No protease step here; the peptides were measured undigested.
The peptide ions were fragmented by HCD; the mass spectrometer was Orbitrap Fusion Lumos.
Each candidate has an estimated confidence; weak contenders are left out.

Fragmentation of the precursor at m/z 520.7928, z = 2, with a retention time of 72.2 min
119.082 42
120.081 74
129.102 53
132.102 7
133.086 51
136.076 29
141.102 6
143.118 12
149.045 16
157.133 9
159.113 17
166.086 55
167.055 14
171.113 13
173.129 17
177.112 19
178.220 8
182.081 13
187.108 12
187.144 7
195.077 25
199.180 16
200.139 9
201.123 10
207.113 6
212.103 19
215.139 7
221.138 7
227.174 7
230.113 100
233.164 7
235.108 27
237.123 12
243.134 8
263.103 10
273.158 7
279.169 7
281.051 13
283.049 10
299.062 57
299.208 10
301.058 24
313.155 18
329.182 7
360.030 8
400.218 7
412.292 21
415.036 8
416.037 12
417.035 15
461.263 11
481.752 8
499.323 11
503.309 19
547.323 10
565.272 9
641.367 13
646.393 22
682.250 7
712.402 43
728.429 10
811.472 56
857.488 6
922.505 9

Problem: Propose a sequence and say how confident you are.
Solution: TQVAKISFF
Confidence: secure
Other candidates: none found

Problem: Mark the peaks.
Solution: 120.08 [Imm-F], 166.09 [y(1)], 212.10 [b(2)-H2O], 230.11 [b(2)], 299.21 [int VAK], 313.16 [y(2)], 329.18 [b(3)], 400.22 [b(4)], 412.29 [int VAKI], 461.26 [y(8)-H2O(2+)], 641.37 [y(5)], 712.40 [y(6)], 728.43 [b(7)], 811.47 [y(7)], 857.49 [b(8)-H2O], 922.51 [y(8)-NH3]

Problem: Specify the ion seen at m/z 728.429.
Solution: The peak at m/z 728.429 belongs to b(7), i.e. the first 7 residues (TQVAKIS), charge 1+.

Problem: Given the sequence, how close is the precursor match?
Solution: The calculated m/z is 520.7924, so the error is +0.8 ppm.

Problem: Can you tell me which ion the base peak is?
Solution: m/z 230.113 corresponds to b(2), i.e. the first 2 residues (TQ), charge 1+.

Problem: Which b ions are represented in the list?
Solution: b2, b3, b4 and b7.